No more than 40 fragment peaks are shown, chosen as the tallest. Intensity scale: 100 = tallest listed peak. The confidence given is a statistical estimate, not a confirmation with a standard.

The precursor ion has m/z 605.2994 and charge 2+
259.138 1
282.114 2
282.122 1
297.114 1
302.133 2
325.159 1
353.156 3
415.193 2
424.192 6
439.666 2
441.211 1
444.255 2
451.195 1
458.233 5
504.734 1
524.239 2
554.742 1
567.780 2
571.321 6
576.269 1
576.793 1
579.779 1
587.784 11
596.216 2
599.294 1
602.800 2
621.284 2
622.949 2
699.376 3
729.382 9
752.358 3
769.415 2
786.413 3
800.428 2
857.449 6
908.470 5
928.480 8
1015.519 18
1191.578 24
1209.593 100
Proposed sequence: GHSAASQIRPGE
Certainty: near certain
Close rivals: none
Modified residues: none | Theoretical neutral mass: 1208.5898 Da | Error: -4.6 ppm | Backbone bonds with an ion: 9 of 11 | Taxon: Caulobacter vibrioides | Neutral mass: 1208.584 Da | Peptide ends: one end was not made by the enzyme
Fragment annotation:
y(3) 302.133
y(4) 458.233
y(5) 571.321
y(6) 699.376
y(7) 786.413
y(8) 857.449
y(9) 928.480
y(10) 1015.519
y(11)^2 576.793
b(3) 282.122
b(4) 353.156
b(5) 424.192
b(8) 752.358
b(9) 908.470
y(4)-NH3 441.211
y(11)-H2O^2 567.780
b(7)-H2O 621.284
a(4) 325.159
parent 1209.593

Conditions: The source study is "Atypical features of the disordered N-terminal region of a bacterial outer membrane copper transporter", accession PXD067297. organism=Caulobacter vibrioides NA1000. Sample details: strain: NA1000; medium: PYE. The proteins were cleaved with trypsin. The measurements were made on timsTOF Pro.